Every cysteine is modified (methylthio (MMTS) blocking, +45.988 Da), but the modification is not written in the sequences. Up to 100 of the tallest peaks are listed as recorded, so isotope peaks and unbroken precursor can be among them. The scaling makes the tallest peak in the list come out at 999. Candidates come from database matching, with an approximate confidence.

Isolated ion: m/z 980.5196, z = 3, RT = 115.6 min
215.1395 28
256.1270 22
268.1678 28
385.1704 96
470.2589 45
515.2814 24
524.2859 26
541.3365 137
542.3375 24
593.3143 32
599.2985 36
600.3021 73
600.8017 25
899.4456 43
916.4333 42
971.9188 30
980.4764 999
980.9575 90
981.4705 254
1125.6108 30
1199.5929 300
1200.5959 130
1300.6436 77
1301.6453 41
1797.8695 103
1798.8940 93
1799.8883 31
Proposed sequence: ITATTIGVNTGLPATDITPSVSNTASATHK 0.60
Fragment matches:
m/z 916.4333: y9
m/z 1199.5929: y12 +PSV
m/z 600.3021: y12(2+)
m/z 1300.6436: y13 +T
m/z 1797.8695: y18
m/z 899.4456: y18(2+)
m/z 215.1395: b2 +IT
m/z 268.1678: b3-H2O
m/z 470.2589: b5-H2O
m/z 1125.6108: b12-NH3
m/z 385.1704: internal PATD
m/z 599.2985: internal PATDIT
m/z 600.8017: y12(2+) iso1
m/z 1200.5959: y12 iso1
m/z 1301.6453: y13 iso1

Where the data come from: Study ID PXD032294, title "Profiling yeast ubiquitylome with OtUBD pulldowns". Origin (species): Saccharomyces cerevisiae. Recorded for this sample: material: whole cell lysate, affinity pulldown eluate; medium: YPD; time: mid-exponential phase. The digesting enzyme was trypsin. The spectra were recorded on Q Exactive.